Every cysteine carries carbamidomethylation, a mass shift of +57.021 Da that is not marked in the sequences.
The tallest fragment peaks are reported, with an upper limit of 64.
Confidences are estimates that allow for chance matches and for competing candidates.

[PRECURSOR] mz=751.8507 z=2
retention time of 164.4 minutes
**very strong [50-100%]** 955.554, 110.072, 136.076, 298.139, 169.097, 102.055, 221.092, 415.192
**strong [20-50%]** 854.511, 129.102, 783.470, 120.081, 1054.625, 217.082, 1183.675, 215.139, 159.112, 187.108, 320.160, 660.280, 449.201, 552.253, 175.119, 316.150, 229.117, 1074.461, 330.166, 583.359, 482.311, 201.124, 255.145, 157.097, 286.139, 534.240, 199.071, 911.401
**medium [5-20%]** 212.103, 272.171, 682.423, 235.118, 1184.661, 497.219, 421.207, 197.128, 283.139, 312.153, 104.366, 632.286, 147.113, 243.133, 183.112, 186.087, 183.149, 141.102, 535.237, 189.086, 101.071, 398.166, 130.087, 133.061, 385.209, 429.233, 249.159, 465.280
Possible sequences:
1. VSELYDMIHPNAN	99%
Elemental formula: C65H99N17O22S; Calculated mass: 1501.6871 Da; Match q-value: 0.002; Protein's organism: Bordetella bronchiseptica; Observed mass: 1501.687 Da; Cleavage: one end was not made by the enzyme; Order not fixed by the main ion series: V1-S2, D6-I8, P10-A12
Matched peaks: y1+ 133.061; y4+ 415.192; y5+ 552.253; y8+ 911.401; y9+ 1074.461; b2+ 187.108; b3+ 316.150; b4+ 429.233; y2-H2O+ 186.087; y4-NH3+ 398.166; b2-H2O+ 169.097; b3-H2O+ 298.139; a2+ 159.112; internal PNA 283.139; internal SEL-H2O 312.153; internal SEL 330.166; internal DMIH 497.219; imm E 102.055; imm H 110.072; imm Y 136.076

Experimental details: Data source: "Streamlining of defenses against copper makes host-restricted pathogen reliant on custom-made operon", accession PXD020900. The analysed material came from Bordetella bronchiseptica. The study examines how Bordetella species cope with copper excess. Bacteria grown in Stainer-Scholte medium with or without 2 mM CuSO4 were analysed by shotgun proteomics of soluble and insoluble fractions to find copper-induced proteins. Conditions of this sample: material: cells; medium: Stainer-Scholte medium. The proteins had been digested by trypsin. Tandem mass spectra were obtained on Q Exactive.